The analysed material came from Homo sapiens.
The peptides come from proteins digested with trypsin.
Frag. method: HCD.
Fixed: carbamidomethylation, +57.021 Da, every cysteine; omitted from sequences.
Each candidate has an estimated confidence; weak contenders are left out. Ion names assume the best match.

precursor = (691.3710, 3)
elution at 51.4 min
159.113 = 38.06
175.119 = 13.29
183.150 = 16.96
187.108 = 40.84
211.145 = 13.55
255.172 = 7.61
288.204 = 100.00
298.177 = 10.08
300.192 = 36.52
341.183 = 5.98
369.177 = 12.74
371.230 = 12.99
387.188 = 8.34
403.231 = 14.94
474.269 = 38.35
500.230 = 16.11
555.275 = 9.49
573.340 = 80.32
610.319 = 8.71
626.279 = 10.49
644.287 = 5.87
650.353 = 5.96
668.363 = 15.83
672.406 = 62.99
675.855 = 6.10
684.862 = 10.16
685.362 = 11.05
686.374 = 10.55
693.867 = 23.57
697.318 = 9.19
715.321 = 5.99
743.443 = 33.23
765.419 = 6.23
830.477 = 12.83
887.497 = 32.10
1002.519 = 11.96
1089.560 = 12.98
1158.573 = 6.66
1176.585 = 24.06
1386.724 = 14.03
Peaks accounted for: {"175.119": "y1", "288.204": "y2", "403.231": "y3", "474.269": "y4", "573.340": "y5", "672.406": "y6", "743.443": "y7", "830.477": "y8", "887.497": "y9", "1002.519": "y10", "1089.560": "y11", "1176.585": "y12", "1386.724": "y14", "693.867": "y14^2+", "187.108": "b2", "300.192": "b3", "371.230": "b4", "686.374": "b7", "1158.573": "y12-18", "684.862": "y14-18^2+", "555.275": "b6-18", "668.363": "b7-18", "765.419": "b8-18", "159.113": "a2", "685.362": "p-18^3+", "183.150": "internal IP-28", "211.145": "internal IP", "298.177": "internal SIP", "387.188": "internal IADS"}
Best hit: SVIADSIPLSSDGSAVVADLR
Confidence: 0.99
Modifications: none
Theoretical neutral mass: 2071.0797 Da
Backbone bonds with an ion: 16 of 20
Source protein: Small RNA 2'-O-methyltransferase (HENMT1, Q5T8I9)
Precursor neutral mass: 2071.091 Da